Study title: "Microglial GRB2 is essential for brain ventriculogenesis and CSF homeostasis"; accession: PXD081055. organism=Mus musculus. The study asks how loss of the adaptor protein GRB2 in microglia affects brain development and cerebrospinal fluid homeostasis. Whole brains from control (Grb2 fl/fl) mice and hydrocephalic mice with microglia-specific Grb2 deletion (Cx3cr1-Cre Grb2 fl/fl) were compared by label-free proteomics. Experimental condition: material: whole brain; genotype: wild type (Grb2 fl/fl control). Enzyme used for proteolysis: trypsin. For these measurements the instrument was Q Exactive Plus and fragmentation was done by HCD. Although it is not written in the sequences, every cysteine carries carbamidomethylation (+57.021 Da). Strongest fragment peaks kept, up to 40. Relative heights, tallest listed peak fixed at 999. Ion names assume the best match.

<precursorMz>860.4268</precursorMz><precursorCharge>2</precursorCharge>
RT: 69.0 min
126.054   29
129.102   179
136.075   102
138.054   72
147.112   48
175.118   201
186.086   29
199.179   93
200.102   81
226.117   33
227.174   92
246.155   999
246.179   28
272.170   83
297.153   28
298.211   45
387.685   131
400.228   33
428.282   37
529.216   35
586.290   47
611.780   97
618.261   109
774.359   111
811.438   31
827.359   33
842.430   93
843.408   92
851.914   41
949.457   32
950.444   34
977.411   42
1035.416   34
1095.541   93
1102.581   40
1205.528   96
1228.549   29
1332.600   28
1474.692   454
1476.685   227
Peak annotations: y2 246.155 | b13 1474.692 | y1 175.118 | y6 774.359 | y5 618.261 | imm(Y) 136.075 | y10(2+) 611.780 | y10-NH3 1205.528 | a2 199.179 | b2 227.174 | b3 298.211 | p-NH3(2+) 851.914 | b10 1102.581 | internal DRPC 529.216 | y8-NH3 1035.416
Proposed peptide: LLAAEGLYDRPCDAR [99%]
Modified residues: only the fixed ones; Formula: C73H118N22O24S; Share of listed intensity explained: 62%; Bond coverage: 7 of 14; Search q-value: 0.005; Protein match: C2 calcium-dependent domain-containing protein 4C (C2cd4c, Q5HZI2); Position in protein: 324-338; Organism: Mus musculus; Residues whose order the peaks leave open: A4-E5, G6-D9, P11-D13